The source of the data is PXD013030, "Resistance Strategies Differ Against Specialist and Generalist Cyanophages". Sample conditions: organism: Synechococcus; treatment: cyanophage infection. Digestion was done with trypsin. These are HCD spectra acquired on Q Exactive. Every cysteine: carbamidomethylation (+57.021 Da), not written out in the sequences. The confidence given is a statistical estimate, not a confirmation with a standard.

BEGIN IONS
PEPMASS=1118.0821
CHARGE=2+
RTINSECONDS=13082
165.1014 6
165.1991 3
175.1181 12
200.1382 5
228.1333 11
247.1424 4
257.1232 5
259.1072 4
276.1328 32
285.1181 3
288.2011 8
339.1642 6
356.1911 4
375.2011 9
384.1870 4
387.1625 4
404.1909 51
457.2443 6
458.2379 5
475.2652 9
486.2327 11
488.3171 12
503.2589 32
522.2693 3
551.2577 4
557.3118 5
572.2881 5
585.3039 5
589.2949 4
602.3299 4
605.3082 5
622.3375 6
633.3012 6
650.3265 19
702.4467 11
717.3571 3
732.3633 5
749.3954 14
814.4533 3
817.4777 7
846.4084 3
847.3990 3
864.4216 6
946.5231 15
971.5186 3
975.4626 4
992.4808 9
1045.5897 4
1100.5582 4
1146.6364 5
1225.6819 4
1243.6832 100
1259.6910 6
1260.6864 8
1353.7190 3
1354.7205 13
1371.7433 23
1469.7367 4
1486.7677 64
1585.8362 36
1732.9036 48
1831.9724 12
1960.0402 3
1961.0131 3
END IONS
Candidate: FQQVFVDQPTVEDTISILR (confident, 99%)
Modified residues: none; Molecular formula: C101H159N25O32; Monoisotopic mass: 2234.1583 Da; Precursor mass error: -3.9 ppm; Intensity explained: 86%; Cleavages seen: 15 of 18; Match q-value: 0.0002; Neutral mass: 2234.150 Da; Residues whose order the peaks leave open: F1-Q2, T14-I15, S16-I17
Ion assignments: 175.1181 = y1; 288.2011 = y2; 488.3171 = y4; 702.4467 = y6; 817.4777 = y7; 946.5231 = y8; 1045.5897 = y9; 1146.6364 = y10; 1243.6832 = y11; 1371.7433 = y12; 1486.7677 = y13; 1585.8362 = y14; 1732.9036 = y15; 1831.9724 = y16; 1960.0402 = y17; 276.1328 = b2; 404.1909 = b3; 503.2589 = b4; 650.3265 = b5; 749.3954 = b6; 864.4216 = b7; 992.4808 = b8; 1225.6819 = y11-H2O; 1353.7190 = y12-H2O; 1354.7205 = y12-NH3; 1469.7367 = y13-NH3; 971.5186 = y17-H2O(2+); 259.1072 = b2-NH3; 387.1625 = b3-NH3; 486.2327 = b4-NH3; 633.3012 = b5-NH3; 732.3633 = b6-NH3; 846.4084 = b7-H2O; 847.3990 = b7-NH3; 475.2652 = a4; 200.1382 = int(QV-CO); 228.1333 = int(QV); 247.1424 = int(VF); 257.1232 = int(QQ); 356.1911 = int(QQV); 375.2011 = int(QVF)